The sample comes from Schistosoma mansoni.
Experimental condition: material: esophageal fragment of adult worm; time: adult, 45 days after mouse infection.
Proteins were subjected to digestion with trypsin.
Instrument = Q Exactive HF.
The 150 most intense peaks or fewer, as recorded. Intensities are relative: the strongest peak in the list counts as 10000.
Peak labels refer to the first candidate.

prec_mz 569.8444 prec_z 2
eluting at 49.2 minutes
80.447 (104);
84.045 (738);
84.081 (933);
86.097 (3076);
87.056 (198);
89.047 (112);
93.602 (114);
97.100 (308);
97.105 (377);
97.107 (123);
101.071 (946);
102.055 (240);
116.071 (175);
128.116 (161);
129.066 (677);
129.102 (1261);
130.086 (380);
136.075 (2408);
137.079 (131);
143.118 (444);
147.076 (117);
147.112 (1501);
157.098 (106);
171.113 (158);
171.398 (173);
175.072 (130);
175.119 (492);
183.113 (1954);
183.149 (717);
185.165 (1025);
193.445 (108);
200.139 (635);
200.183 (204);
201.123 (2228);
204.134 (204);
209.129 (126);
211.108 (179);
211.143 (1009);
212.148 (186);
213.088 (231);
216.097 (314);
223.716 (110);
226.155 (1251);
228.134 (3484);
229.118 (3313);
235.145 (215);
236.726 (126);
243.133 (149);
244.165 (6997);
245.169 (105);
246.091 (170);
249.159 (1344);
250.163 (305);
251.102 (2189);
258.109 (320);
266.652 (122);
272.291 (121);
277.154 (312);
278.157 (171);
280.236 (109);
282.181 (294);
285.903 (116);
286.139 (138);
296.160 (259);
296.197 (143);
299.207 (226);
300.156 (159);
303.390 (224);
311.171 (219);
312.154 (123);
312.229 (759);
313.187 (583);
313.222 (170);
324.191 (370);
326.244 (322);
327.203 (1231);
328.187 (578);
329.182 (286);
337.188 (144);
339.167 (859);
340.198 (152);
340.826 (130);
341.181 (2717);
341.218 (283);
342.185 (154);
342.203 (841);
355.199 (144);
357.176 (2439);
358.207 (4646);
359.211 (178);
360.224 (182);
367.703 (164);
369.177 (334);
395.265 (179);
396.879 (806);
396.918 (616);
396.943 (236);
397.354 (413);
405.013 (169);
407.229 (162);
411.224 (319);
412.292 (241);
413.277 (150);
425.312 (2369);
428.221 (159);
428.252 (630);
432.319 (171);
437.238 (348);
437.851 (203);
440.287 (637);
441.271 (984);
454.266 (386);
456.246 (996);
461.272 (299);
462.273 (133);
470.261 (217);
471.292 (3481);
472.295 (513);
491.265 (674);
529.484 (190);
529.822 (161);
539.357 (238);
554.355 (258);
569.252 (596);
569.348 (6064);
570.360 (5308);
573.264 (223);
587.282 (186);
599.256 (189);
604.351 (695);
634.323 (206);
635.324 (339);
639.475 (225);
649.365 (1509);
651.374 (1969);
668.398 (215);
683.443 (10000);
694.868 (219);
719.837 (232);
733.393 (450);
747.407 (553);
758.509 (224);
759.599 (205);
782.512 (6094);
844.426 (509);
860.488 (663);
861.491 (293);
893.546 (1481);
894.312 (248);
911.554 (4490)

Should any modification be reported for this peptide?
No reportable modification.

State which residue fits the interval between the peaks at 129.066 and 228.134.
The gap is 99.068, which matches valine (V), residue mass 99.068.

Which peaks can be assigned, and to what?
y(1) 147.112; y(2) 244.165; y(3) 358.207; y(4) 471.292; y(6) 683.443; y(7) 782.512; y(8) 911.554; b(2) 129.066; b(3) 228.134; b(4) 357.176; b(5) 456.246; b(7) 668.398; y(1)-H2O 129.102; y(1)-NH3 130.086; y(2)-H2O 226.155; y(3)-H2O 340.198; y(3)-NH3 341.181; y(4)-NH3 454.266; y(8)-H2O 893.546; b(4)-H2O 339.167; a(2) 101.071; a(3) 200.139; a(4) 329.182; a(5) 428.252; internal-AV-CO 143.118; internal-AV 171.113; internal-VE-CO 201.123; internal-VE-H2O 211.108; internal-VE 229.118; internal-AVE 300.156; internal-VIV 312.229; internal-EVI-H2O 324.191; internal-IVL 326.244; internal-VLN 327.203; internal-VEV 328.187; internal-EVI 342.203; internal-VIVL 425.312; internal-IVLN 440.287; internal-VEVI 441.271; E-H2O immonium 84.045; K-NH3 immonium 84.081; L/I immonium 86.097; N immonium 87.056; E immonium 102.055; y(2) 13C 245.169; y(3)-NH3 13C 342.185; y(3) 13C 359.211; y(4) 13C 472.295

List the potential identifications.
GAVEVIVLNPK
Confidence: near certain
Another precursor seems to contribute: DYQELMNVK (2+), giving y(3) 360.224; y(4) 491.265; y(5) 604.351; y(6) 733.393